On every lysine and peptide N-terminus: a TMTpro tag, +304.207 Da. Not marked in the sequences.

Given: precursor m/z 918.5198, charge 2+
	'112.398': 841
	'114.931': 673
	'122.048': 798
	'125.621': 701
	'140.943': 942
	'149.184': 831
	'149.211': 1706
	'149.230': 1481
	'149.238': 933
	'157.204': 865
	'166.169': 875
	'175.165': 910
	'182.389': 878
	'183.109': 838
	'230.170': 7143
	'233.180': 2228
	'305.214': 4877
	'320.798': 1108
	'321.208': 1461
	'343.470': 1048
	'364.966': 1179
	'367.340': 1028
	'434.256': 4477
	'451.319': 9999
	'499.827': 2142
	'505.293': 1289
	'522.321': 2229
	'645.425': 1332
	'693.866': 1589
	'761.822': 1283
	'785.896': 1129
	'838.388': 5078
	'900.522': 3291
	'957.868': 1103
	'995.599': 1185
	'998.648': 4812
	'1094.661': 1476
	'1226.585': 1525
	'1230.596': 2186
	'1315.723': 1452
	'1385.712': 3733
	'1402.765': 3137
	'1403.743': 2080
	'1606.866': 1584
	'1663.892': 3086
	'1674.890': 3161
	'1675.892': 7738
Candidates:
1) EAW[Dioxidation]DKDK	90%
Modifications: dioxidation on W3 | Chemical formula: C63[13C]21H133N13[15N]6O25 | Monoisotopic mass: 1835.0247 Da | Explained intensity: 35% | Bond coverage: 4 of 6 | Protein's organism: Mus musculus | Precursor neutral mass: 1835.025 Da | Order not shown by the fragments: W3-D4, K5-D6
Fragment assignments:
tag ion: 305.214
b1: 434.256
y1: 451.319
b2: 505.293
b4: 838.388
y3: 998.648
b6: 1385.712
y6: 1402.765

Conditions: Source organism: Mus musculus. Sample details: strain: C57BL/6J; genotype: wild type; mixed in run: ages 6, 15, 24 and 30 months. The enzyme used for digestion was trypsin. Acquisition instrument: Orbitrap Fusion Lumos.